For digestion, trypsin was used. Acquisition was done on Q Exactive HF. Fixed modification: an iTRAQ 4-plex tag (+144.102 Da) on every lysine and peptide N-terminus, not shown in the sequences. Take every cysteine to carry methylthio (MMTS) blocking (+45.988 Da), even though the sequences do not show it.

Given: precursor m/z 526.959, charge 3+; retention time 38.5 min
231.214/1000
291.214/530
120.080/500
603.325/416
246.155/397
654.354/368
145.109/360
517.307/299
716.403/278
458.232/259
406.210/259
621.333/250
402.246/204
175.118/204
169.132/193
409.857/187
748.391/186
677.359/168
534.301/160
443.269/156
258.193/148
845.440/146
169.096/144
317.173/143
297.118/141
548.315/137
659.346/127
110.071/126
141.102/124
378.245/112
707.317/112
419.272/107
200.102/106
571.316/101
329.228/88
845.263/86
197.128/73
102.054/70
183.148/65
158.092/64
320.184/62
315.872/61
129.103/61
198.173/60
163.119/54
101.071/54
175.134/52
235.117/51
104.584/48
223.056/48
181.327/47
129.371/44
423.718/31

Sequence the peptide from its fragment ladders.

Since the precursor at m/z 526.959 has charge 3+, its neutral mass is 1577.855 Da.

y series, C-terminal residue first, counted from water plus a proton (19.018):
y1 291.214: +272.196 = K(+144.10)
y2 419.272: +128.058 = Q
y3 548.315: +129.043 = E
y4 677.359: +129.044 = E
y5 748.391: +71.032 = A
y6 845.440: +97.049 = P
Difference between MH+ and the last y ion: 733.42 = an open gap

b ions, from the N-terminus, starting at a proton (1.007):
b1 258.193: +257.186 = L/I with the terminal +144.10
b3 534.301: +276.108 = possibly E + F (order not shown)
b4 621.333: +87.032 = S

Given the precursor mass, the b ion at 621.333 and the y ion at 845.440 break bonds that are 113.10 apart: L/I

Sequence with mass gaps: L[gap 276.108]SLPAEEQK. Each L may be isoleucine.

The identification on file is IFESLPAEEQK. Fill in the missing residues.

FE weighs 276.111, for the gap of 276.108.
Total: 1577.854 Da calculated, 1577.855 Da from the precursor.

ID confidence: confident
Ion assignments: 101.07 immonium Q; 102.05 immonium E; 120.08 immonium F; 145.11 cleaved tag; 258.19 b1; 291.21 y1; 402.25 y2-NH3; 419.27 y2; 534.30 b3; 548.32 y3; 603.33 b4-H2O; 621.33 b4; 659.35 y4-H2O; 677.36 y4; 716.40 b5-H2O; 748.39 y5; 845.44 y6